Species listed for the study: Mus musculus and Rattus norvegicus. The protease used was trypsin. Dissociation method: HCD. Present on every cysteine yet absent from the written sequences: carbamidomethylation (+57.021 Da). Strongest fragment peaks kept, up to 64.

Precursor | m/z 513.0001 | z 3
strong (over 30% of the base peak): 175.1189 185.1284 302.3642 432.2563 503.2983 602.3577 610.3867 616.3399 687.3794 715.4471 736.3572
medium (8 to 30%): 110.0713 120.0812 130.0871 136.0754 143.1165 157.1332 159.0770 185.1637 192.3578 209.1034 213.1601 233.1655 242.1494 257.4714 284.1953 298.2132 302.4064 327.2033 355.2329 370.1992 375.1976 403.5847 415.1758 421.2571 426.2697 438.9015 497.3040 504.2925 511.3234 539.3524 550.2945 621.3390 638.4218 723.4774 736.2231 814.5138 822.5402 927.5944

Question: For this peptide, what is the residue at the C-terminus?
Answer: Arginine (R)

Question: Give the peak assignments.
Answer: [(157.1332, "a2"), (159.0770, "internal-AS"), (175.1189, "y1"), (185.1284, "b2"), (185.1637, "internal-LV-CO"), (213.1601, "internal-LV"), (242.1494, "internal-VAA"), (284.1953, "internal-ALV"), (298.2132, "b3"), (327.2033, "internal-AAAL"), (355.2329, "internal-ALVA"), (432.2563, "y4"), (503.2983, "y5"), (539.3524, "b6"), (602.3577, "y6"), (610.3867, "b7"), (715.4471, "y7"), (723.4774, "b8"), (814.5138, "y8"), (822.5402, "b9"), (927.5944, "y9")]

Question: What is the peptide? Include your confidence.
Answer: LALVAAALVLVASGLR [99%]

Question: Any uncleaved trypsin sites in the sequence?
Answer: The peptide contains none.